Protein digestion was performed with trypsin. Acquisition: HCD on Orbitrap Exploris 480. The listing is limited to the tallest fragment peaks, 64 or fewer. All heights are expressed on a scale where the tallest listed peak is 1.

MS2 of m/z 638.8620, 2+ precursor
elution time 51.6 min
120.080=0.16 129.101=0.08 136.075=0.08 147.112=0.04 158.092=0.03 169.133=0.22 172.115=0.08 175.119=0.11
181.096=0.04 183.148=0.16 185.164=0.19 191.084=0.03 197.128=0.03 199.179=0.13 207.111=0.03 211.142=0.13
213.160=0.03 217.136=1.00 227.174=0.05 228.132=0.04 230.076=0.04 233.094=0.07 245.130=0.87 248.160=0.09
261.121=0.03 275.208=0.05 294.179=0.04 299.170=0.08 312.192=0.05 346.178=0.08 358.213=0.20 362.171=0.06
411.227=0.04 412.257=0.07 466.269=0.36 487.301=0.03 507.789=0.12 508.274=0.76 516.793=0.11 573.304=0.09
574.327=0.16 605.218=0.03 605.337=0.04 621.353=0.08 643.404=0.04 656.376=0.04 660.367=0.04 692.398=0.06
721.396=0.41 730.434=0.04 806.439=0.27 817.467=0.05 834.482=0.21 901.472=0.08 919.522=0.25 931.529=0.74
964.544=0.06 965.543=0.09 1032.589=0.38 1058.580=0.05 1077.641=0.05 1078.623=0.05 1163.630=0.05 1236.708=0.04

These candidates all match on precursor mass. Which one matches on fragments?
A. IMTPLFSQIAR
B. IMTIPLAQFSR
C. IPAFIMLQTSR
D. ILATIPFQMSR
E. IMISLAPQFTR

A, that is, IMTPLFSQIAR. Count of matched b and y ions: 12 for A, 9 for B, 3 for C, 3 for D and 6 for E.

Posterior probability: 90%
Assignments:
- y1 +R, 175.119
- y4 +QIA, 487.301
- y5 +S, 574.327
- y6 +F, 721.396
- y7 +L, 834.482
- y8 +P, 931.529
- y8^2+, 466.269
- y9 +T, 1032.589
- y9^2+, 516.793
- y10 +M, 1163.630
- b2 +IM, 245.130
- b3 +T, 346.178
- y1-17, 158.092
- y9-18^2+, 507.789
- y9-17^2+, 508.274
- y10-18^2+, 573.304
- a2, 217.136
- internal PL-28, 183.148
- internal PL, 211.142
- internal MT, 233.094
- internal TPL-18, 294.179
- internal TPL, 312.192
- internal PLF, 358.213
- imm(F), 120.080